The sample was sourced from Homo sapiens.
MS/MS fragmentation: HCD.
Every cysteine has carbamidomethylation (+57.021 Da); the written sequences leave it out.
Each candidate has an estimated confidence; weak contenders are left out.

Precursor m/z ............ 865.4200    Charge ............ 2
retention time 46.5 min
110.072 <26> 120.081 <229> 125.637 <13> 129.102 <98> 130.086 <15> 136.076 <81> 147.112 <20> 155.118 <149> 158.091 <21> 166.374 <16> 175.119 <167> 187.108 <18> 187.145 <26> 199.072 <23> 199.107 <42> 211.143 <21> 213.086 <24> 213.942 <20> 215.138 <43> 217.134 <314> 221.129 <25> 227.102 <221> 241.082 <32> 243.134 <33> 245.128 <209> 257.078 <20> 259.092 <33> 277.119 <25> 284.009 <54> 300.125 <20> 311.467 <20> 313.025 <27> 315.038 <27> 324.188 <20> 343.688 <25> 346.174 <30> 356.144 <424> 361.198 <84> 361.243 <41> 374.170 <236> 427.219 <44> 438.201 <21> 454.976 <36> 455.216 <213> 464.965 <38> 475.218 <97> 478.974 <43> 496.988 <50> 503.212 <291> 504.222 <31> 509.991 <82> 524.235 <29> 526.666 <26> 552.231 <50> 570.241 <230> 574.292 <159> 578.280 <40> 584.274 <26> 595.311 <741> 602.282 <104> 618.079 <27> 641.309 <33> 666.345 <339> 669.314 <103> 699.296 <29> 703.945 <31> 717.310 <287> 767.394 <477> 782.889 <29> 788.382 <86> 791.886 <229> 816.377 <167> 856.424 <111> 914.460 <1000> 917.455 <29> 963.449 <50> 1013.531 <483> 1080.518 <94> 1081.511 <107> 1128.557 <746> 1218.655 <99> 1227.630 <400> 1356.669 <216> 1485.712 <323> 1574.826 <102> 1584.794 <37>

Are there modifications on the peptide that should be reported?
No modifications to list.

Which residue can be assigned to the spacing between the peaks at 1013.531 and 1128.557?
The gap amounts to 115.026; the matching residue is aspartate (D) at residue mass 115.027.

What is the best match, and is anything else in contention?
FPEEVDVFTAPHWR [very strong, 99%]

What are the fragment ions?
914.460,y7
1128.557,y9
595.311,y4
1013.531,y8
767.394,y6
356.144,PEE internal
1227.630,y10
666.345,y5
1485.712,y12
217.134,a2
503.212,b4
717.310,b6
374.170,b3
570.241,PEEVD internal
120.081,imm(F)
791.886,y13++
227.102,PE internal
1356.669,y11
455.216,PEEV internal
245.128,b2
816.377,b7
175.119,y1
602.282,b5
475.218,a4
788.382,a7
361.198,y2
963.449,b8
199.107,PE-CO internal
578.280,y4-NH3
259.092,EE internal
241.082,EE-H2O internal
346.174,a3
699.296,b6-H2O
110.072,imm(H)
584.274,b5-H2O
158.091,y1-NH3

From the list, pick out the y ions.
y1, y2, y4, y5, y6, y7, y8, y9, y10, y11, y12 and y13.

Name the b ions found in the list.
b2, b3, b4, b5, b6, b7 and b8.